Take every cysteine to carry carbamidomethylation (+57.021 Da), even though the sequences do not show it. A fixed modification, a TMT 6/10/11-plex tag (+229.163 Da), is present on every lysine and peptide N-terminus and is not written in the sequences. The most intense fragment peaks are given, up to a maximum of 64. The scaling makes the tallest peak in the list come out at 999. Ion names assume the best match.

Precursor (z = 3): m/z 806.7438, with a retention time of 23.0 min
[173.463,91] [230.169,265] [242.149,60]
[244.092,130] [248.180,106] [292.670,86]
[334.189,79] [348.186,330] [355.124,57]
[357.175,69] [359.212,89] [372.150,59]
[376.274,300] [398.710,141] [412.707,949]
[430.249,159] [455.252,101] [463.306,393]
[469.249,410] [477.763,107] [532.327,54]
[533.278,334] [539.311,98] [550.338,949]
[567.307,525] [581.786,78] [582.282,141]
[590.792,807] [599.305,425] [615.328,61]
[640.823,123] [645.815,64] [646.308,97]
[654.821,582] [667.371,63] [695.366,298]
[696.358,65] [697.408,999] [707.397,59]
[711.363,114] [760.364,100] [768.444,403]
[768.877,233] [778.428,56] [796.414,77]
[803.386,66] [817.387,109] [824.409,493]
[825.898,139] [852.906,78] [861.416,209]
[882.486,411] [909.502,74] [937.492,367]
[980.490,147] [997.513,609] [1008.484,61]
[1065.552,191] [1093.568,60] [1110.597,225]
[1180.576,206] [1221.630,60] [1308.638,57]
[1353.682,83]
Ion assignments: 376.274 = y1 | 463.306 = y2 | 550.338 = y3 | 697.408 = y4 | 768.444 = y5 | 882.486 = y6 | 997.513 = y7 | 1110.597 = y8 | 1353.682 = y10 | 359.212 = b1 | 430.249 = b2 | 567.307 = b3 | 695.366 = b4 | 348.186 = b4²⁺ | 824.409 = b5 | 412.707 = b5²⁺ | 937.492 = b6 | 469.249 = b6²⁺ | 1065.552 = b7 | 533.278 = b7²⁺ | 1180.576 = b8 | 590.792 = b8²⁺ | 1308.638 = b9 | 654.821 = b9²⁺ | 711.363 = b10²⁺ | 768.877 = b11²⁺ | 825.898 = b12²⁺ | 861.416 = b13²⁺ | 532.327 = y3-H2O | 980.490 = y7-NH3 | 1093.568 = y8-NH3 | 1221.630 = y9-NH3 | 581.786 = b8-H2O²⁺ | 582.282 = b8-NH3²⁺ | 645.815 = b9-H2O²⁺ | 646.308 = b9-NH3²⁺ | 760.364 = b11-NH3²⁺ | 817.387 = b12-NH3²⁺ | 852.906 = b13-NH3²⁺ | 539.311 = a3 | 667.371 = a4 | 796.414 = a5 | 909.502 = a6 | 242.149 = internal LQ | 244.092 = internal QD | 357.175 = internal LQD | 372.150 = internal QDQ | 230.169 = intact tag
Leading candidate: EAHQELQDQLDNAFSSK
Probability correct: 99%
Calculated monoisotopic mass: 2417.2229 Da
Matched intensity: 88%
Source protein: Mmc1 C-terminal domain-containing protein (CTHT_0065250, G0SG69)
Position in protein: 442-458
Organism: Chaetomium thermophilum
Precursor neutral mass: 2417.210 Da
Order not shown by the fragments: none

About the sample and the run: The origin of the sample is Thermochaetoides thermophila. Recorded for this sample: strain: CGMCC 3.17990; material: mycelium; medium: CCM medium; time: 3 days growth; temperature: 30, 50 and 55 °C mixed in one TMT set; fraction: 10. Digested with trypsin. Setup: Q Exactive Plus, HCD.